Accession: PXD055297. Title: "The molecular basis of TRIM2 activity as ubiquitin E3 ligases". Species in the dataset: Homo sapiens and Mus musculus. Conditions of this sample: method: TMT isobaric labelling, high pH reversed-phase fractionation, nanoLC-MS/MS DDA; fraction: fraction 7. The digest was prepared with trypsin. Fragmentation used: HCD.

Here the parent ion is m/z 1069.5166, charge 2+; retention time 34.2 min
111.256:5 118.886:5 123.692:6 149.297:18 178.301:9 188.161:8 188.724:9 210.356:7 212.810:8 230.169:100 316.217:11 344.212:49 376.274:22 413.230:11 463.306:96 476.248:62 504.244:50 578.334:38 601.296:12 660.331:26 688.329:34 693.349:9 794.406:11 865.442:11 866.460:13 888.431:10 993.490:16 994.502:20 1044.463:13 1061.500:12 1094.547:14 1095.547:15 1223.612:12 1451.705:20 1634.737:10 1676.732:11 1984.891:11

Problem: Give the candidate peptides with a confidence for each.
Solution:
1) [+229.1629]-NC[+57.0215]PSPMQTGAATDDSK[+229.1629] (99%)

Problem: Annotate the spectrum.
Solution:
whole tag: 230.169
a1: 316.217
b1: 344.212
y1: 376.274
y2: 463.306
a2: 476.248
b2: 504.244
y3: 578.334
b3: 601.296
a4: 660.331
b4: 688.329
y4: 693.349
y5: 794.406
y6: 865.442
y8: 993.490
b7: 1044.463
y9: 1094.547
y9 isotope: 1095.547

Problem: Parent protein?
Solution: ELAV-like protein 4 (Elavl4, Q61701, Mus musculus), residues 35 to 50.

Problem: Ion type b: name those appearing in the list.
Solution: b1, b2, b3, b4 and b7.

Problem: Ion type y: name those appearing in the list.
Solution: y1, y2, y3, y4, y5, y6, y8 and y9.

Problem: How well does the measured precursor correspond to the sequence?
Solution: m/z calculated: 1069.5166. Resulting error: 0.0 ppm.